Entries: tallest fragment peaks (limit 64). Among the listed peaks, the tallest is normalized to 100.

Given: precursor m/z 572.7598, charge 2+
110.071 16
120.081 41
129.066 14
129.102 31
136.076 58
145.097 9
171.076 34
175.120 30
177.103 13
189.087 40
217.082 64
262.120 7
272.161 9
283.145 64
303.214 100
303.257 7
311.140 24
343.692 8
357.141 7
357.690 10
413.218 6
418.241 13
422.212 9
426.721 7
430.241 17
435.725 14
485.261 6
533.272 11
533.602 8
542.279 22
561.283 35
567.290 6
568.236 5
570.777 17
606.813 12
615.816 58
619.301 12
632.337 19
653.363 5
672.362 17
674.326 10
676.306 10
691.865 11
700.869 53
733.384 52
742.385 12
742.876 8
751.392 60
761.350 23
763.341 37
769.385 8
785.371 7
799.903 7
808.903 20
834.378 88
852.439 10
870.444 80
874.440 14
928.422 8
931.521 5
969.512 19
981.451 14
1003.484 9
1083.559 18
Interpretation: YFASDMPGTR
Chance of being right: 0.99
Mods: none
Theoretical neutral mass: 1143.5019 Da
Precursor error: +2.8 ppm
Cleavages seen: 7 of 9
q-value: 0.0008
Source protein: OmpA/MotB domain protein (Celly_0087, F0RFW2)
Observed mass: 1143.505 Da
Peptide ends: one end was not made by the enzyme
Assigned peaks: 120.081 imm F | 136.076 imm Y | 175.120 y1+ | 283.145 a2+ | 311.140 b2+ | 413.218 y4-NH3+ | 430.241 y4+ | 561.283 y5+ | 676.306 y6+ | 763.341 y7+ | 834.378 y8+ | 981.451 y9+

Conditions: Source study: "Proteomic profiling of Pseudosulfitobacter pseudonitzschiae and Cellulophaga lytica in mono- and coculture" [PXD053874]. The study covers Cellulophaga lytica and Pseudosulfitobacter pseudonitzschiae. The sample: material: cells from agar colonies; medium: RMAR agar (1.2% agar). enzyme=trypsin. Instrument = Orbitrap Exploris 480; fragmentation = HCD.